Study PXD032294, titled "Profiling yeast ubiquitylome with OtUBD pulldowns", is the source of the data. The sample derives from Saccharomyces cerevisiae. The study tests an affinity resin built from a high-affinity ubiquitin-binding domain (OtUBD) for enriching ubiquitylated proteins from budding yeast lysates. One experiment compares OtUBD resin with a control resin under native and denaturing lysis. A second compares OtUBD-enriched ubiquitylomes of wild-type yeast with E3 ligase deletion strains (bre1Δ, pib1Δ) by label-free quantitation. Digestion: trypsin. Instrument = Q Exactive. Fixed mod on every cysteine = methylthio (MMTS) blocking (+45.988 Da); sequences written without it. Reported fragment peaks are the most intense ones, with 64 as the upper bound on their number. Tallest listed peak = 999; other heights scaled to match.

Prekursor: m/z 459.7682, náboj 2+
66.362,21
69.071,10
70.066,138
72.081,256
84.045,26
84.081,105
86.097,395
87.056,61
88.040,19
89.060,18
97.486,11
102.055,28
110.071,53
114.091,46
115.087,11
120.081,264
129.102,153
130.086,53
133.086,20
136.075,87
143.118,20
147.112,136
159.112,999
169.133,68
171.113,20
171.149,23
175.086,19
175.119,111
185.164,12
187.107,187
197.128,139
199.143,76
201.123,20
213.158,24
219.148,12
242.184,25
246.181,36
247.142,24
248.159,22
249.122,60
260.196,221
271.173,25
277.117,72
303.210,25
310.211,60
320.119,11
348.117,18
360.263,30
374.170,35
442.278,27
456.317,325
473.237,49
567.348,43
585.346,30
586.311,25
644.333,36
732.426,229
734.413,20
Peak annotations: 147.11 is y1 +K, 260.20 is y2 +I, 456.32 is y4 +PV, 732.43 is y6 +FE, 187.11 is b2 +SV, 129.10 is y1-H2O, 130.09 is y1-NH3, 242.18 is y2-H2O, 567.35 is y5-H2O, 159.11 is a2, 169.13 is int(PV-CO), 185.16 is int(VI-CO), 197.13 is int(PV), 213.16 is int(VI), 219.15 is int(VF-CO), 247.14 is int(VF), 249.12 is int(FE-CO), 277.12 is int(FE), 310.21 is int(PVI), 374.17 is int(FEP), 473.24 is int(VFEP), 70.07 is P immonium, 72.08 is V immonium, 84.05 is E-H2O immonium, 84.08 is K-NH3 immonium, 86.10 is L/I immonium, 102.06 is E immonium, 120.08 is F immonium
Candidate peptides: {"SVFEPVIK": "very likely"}
Modified residues: none
Formula: C44H71N9O12
Error: -0.4 ppm
Cleavages seen: 4 of 7
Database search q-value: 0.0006
Protein: Histone deacetylase RPD3 (RPD3, P32561)
Residues: 249-256
Stretches of unproven order: S1-V2, F3-E4, P5-V6